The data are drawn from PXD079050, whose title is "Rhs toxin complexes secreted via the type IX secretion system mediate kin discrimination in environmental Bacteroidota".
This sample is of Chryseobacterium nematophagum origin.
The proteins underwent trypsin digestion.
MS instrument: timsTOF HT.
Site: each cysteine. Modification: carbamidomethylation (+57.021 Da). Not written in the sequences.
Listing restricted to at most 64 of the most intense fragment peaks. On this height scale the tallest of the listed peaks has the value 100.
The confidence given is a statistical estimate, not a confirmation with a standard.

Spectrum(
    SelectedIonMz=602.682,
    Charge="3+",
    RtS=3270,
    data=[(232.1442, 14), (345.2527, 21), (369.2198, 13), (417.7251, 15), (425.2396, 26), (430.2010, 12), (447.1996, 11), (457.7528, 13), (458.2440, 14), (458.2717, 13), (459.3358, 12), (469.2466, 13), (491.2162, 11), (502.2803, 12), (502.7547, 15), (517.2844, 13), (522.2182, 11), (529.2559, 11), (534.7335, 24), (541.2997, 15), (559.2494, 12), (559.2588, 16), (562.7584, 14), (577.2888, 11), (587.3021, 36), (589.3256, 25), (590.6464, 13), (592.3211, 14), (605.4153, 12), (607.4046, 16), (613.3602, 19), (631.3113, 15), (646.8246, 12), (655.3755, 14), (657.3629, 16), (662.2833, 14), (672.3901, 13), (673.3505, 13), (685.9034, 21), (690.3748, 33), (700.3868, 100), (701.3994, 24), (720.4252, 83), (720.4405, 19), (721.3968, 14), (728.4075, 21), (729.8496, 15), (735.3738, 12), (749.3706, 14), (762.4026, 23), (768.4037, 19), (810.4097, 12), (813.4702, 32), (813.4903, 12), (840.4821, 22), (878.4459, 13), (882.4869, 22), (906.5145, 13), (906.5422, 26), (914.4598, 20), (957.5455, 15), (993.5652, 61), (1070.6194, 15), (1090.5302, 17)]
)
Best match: KLSEEILSSVDFIVVK
Match confidence: 90%
Other candidates: none in contention
PTMs: none
Calculated mass: 1805.0186 Da
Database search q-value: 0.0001
Organism: Chryseobacterium nematophagum
Residues the ladder does not order: K1-E5, S9-V10, D11-I13, V14-K16
Marked peaks: 345.2527 is y3, 587.3021 is b5, 592.3211 is b11-H2O++, 672.3901 is a6, 700.3868 is b6, 720.4252 is y6, 813.4702 is b7, 882.4869 is b8-H2O, 906.5422 is y8, 993.5652 is y9